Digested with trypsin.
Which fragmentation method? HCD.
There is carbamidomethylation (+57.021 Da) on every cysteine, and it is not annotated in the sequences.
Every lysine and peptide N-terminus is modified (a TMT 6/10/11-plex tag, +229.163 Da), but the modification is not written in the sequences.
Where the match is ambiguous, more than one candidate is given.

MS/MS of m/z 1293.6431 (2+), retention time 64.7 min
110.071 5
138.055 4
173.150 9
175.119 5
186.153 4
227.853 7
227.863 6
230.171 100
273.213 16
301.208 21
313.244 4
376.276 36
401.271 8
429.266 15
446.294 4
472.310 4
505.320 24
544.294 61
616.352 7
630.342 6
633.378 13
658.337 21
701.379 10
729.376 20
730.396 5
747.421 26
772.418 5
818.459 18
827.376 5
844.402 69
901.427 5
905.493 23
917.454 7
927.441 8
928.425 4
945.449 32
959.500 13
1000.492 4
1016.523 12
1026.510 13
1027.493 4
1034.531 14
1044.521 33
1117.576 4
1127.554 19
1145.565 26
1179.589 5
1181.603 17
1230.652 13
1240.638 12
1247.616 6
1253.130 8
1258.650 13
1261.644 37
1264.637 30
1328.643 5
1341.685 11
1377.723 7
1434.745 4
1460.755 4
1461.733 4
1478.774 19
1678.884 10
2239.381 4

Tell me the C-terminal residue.
Lysine, K.

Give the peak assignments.
376.276  y1+
505.320  y2+
633.378  y3+
747.421  y4+
818.459  y5+
905.493  y6+
1034.531  y7+
1181.603  y8+
1328.643  y9+
301.208  b1+
429.266  b2+
544.294  b3+
658.337  b4+
729.376  b5+
844.402  b6+
945.449  b7+
1044.521  b8+
1145.565  b9+
1258.650  b10+
616.352  y3-NH3+
730.396  y4-NH3+
1016.523  y7-H2O+
1264.637  y9-CH4SO+
1377.723  y10-CH4SO+
1478.774  y11-CH4SO+
1678.884  y13-CH4SO+
827.376  b6-NH3+
927.441  b7-H2O+
928.425  b7-NH3+
1026.510  b8-H2O+
1027.493  b8-NH3+
1127.554  b9-H2O+
1240.638  b10-H2O+
1341.685  b11-CH4SO+
273.213  a1+
401.271  a2+
630.342  a4+
701.379  a5+
917.454  a7+
1117.576  a9+
1230.652  a10+
1261.644  precursor-CH4SO++
230.171  cleaved tag

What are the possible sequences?
AQDNADTVTIM(+15.99)FESANQEK
Chance of being right: 99%

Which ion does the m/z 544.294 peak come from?
At m/z 544.294: b3+, corresponding to the first 3 residues (AQD), charge 1+.

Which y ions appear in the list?
y1, y2, y3, y4, y5, y6, y7, y8 and y9.

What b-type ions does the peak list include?
b1, b2, b3, b4, b5, b6, b7, b8, b9 and b10.